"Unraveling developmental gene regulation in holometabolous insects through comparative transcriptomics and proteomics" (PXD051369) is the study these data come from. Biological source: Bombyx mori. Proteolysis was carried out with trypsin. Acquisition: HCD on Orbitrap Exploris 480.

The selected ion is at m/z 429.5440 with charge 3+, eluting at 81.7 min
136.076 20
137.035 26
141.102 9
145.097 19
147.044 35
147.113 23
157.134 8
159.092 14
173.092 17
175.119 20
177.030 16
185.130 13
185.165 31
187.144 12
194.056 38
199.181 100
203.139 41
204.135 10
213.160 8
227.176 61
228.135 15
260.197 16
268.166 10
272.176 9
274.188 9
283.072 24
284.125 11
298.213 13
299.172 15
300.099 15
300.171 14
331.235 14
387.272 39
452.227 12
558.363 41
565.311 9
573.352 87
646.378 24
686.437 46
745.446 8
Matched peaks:
mz,ion
175.12,y1
452.23,y3
565.31,y4
284.13,b3
136.08,Y immonium
Plausible peptides:
1) DPAFYQLYNR (90%)
PTMs: none | Mass error: +0.8 ppm | Matched intensity: 8% | Bonds covered: 4 of 9 | Precursor neutral mass: 1285.610 Da | Residues whose order the peaks leave open: D1-A3, F4-Q6, Y8-N9